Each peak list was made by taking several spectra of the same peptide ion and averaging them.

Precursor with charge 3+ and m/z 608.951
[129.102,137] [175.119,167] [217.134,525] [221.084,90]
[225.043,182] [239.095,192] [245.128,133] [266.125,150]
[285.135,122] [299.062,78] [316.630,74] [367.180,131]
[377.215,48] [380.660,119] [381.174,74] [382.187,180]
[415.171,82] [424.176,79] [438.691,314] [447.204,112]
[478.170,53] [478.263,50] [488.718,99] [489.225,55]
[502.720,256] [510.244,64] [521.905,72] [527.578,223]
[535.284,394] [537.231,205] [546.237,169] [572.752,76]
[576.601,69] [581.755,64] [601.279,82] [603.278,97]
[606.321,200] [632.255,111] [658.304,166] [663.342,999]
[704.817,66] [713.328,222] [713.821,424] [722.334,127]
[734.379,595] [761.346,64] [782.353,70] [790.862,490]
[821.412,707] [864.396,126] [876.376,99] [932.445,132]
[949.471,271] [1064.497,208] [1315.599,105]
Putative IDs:
- PFHQGGHDQSAGAGTTTR [0.99]
PTMs: none
Chemical formula: C75H113N27O27
Monoisotopic mass: 1823.8299 Da
Intensity explained: 83%
Bonds covered: 15 of 17
Protein's organism: Escherichia coli
Fragment annotation:
[129.102,137] [?] [175.119,167] [y1] [217.134,525] [a2] [221.084,90] [?]
[225.043,182] [?] [239.095,192] [?] [245.128,133] [b2] [266.125,150] [internal HQ]
[285.135,122] [internal FH] [299.062,78] [?] [316.630,74] [?] [367.180,131] [?]
[377.215,48] [y3] [380.660,119] [?] [381.174,74] [b7²⁺] [382.187,180] [b3]
[415.171,82] [?] [424.176,79] [?] [438.691,314] [b8²⁺] [447.204,112] [?]
[478.170,53] [?] [478.263,50] [y4] [488.718,99] [?] [489.225,55] [?]
[502.720,256] [b9²⁺] [510.244,64] [b4] [521.905,72] [?] [527.578,223] [y16³⁺]
[535.284,394] [y5] [537.231,205] [b10-H2O²⁺] [546.237,169] [b10²⁺] [572.752,76] [b11-H2O²⁺]
[576.601,69] [y17³⁺] [581.755,64] [b11²⁺] [601.279,82] [y12²⁺] [603.278,97] [precursor-NH3³⁺]
[606.321,200] [y6] [632.255,111] [?] [658.304,166] [y14²⁺] [663.342,999] [y7]
[704.817,66] [?] [713.328,222] [y15-H2O²⁺] [713.821,424] [y15-NH3²⁺] [722.334,127] [y15²⁺]
[734.379,595] [y8] [761.346,64] [b7] [782.353,70] [y16-NH3²⁺] [790.862,490] [y16²⁺]
[821.412,707] [y9] [864.396,126] [y17²⁺] [876.376,99] [b8] [932.445,132] [y10-NH3]
[949.471,271] [y10] [1064.497,208] [y11] [1315.599,105] [y14]

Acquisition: Sample: Escherichia coli. Fragmentation was carried out by HCD.